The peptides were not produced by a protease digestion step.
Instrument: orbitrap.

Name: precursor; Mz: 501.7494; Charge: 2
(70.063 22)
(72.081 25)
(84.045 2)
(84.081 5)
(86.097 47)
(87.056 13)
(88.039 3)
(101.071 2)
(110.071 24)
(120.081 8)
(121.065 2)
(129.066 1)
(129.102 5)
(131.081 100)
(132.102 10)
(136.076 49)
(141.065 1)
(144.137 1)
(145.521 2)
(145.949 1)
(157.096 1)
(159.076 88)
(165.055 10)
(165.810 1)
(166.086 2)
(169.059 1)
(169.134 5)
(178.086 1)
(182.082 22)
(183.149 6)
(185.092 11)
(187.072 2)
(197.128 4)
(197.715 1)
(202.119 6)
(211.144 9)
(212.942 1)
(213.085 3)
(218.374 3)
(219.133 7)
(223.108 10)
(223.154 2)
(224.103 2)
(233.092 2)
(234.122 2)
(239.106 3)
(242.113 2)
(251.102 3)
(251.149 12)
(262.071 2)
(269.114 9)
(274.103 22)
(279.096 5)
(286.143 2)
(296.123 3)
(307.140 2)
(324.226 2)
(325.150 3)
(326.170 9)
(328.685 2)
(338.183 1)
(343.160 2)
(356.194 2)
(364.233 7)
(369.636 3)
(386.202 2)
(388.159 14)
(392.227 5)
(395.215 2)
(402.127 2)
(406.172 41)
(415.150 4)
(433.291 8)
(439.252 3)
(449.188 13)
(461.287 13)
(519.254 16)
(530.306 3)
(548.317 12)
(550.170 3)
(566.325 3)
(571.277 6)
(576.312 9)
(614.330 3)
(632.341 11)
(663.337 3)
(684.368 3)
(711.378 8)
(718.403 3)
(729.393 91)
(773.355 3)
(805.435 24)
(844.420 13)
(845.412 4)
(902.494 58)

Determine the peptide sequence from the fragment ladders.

Precursor: m/z 501.7494; charge: 2+; neutral mass: 1001.484 Da.

y fragments, read from the C-terminus, starting with one water and one proton (19.018):
y1 182.082: +163.064 = Y
y2 269.114: +87.032 = S
y3 406.172: +137.058 = H
y4 519.254: +113.082 = L/I
y5 632.341: +113.087 = L/I
y6 729.393: +97.052 = P
y7 844.420: +115.027 = D
How far from the last y ion to MH+? 158.07 = perhaps A + S, or G + T (order unknown)

The b-ion series, read from the N-terminus, with a start of 1.007 (one proton):
b2 159.076: +158.069 = perhaps A + S, or G + T (order unknown)
b3 274.103: +115.027 = D

So far the sequence reads [gap 158.069]DPLLHSY, with masses in place of the unread parts. L is written for L/I.

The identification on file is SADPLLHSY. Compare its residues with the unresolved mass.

SA weighs 158.069, for the gap of 158.069.
Its calculated mass is 1001.482 Da, and the precursor gives 1001.484.

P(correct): 0.99
Fragment ions:
a2 131.081
y6 729.393
b2 159.076
immonium Y 136.076
immonium L/I 86.097
y3 406.172
immonium H 110.071
immonium P 70.063
b3 274.103
y1 182.082
y4 519.254
y3-18 388.159
y7 844.420
int. PLLH 461.287
int. PLLHS 548.317
int. LH 251.149
int. DP-28 185.092
y5 632.341
int. PL 211.144
y2 269.114
int. DPL 326.170
y6-18 711.378
int. LLH 364.233
int. PL-28 183.149
int. DP 213.085
int. DPLL 439.252
y5-18 614.330
immonium D 88.039
y2-18 251.102
int. PLL 324.226
int. AD 187.072
y6-18(2+) 356.194
int. LH-28 223.154
int. LHS 338.183
b2-18 141.065